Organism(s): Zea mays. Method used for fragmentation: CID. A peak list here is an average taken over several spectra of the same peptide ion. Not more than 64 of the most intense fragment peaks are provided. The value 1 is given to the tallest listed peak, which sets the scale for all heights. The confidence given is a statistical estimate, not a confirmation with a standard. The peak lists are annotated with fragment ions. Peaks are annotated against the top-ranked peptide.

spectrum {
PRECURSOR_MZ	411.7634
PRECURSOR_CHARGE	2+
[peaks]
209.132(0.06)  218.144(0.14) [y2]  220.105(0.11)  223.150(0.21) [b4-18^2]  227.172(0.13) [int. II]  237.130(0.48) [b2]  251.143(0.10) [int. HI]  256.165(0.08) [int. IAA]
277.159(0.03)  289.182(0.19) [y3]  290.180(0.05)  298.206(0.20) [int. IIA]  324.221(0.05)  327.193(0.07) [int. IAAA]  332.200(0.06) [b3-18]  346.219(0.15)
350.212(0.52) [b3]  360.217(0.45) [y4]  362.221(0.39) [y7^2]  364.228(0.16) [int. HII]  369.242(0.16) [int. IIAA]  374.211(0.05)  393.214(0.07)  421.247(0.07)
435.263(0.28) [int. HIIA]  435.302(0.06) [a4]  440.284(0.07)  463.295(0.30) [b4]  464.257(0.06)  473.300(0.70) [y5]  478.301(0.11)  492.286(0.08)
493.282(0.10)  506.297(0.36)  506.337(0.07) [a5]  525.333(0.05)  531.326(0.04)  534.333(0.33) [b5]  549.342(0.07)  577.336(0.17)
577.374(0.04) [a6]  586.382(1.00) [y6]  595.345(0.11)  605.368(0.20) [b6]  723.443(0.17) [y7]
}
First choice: VHIIAAAK
Assignment confidence: confident, 99%
Chemical formula: C38H67N11O9 | Monoisotopic mass: 821.5123 Da | Order not fixed by the main ion series: A7-K8